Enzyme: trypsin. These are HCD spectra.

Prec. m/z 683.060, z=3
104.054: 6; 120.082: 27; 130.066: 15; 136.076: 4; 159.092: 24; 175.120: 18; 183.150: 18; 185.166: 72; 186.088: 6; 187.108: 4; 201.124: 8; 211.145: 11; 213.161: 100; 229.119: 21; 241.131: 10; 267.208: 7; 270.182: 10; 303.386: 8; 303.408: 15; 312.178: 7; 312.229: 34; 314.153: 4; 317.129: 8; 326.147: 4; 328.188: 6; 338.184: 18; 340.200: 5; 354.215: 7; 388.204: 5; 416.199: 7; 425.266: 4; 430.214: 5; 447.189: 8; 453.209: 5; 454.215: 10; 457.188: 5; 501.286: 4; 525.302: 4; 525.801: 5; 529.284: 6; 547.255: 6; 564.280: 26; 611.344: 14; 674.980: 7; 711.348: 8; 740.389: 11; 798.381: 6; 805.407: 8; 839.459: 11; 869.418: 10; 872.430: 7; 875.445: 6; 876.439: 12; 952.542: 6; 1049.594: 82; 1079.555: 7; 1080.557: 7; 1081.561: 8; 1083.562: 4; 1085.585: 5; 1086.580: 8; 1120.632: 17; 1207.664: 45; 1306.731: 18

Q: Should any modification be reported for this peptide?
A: No, none to report.

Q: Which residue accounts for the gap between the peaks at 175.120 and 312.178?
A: The step is 137.058; histidine (H) has residue mass 137.059 and matches it.

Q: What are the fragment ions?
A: immonium M = 104.054, immonium W = 159.092, y1 = 175.120, int(PL-CO) = 183.150, a2 = 185.166, int(GAG) = 186.088, int(VS) = 187.108, int(VE-CO) = 201.124, int(PL) = 211.145, b2 = 213.161, int(VE) = 229.119, int(VLG) = 270.182, y2 = 312.178, b3 = 312.229, int(GAGM) = 317.129, y3 = 425.266, y8^2 = 525.302, y4 = 611.344, y5 = 740.389, y6 = 839.459, y7 = 952.542, y8 = 1049.594, y9 = 1120.632, y10 = 1207.664, y11 = 1306.731

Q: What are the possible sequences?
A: {"VLVLGAGMVSAPLVEWLHR": "99%"}

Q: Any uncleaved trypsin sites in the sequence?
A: It has none.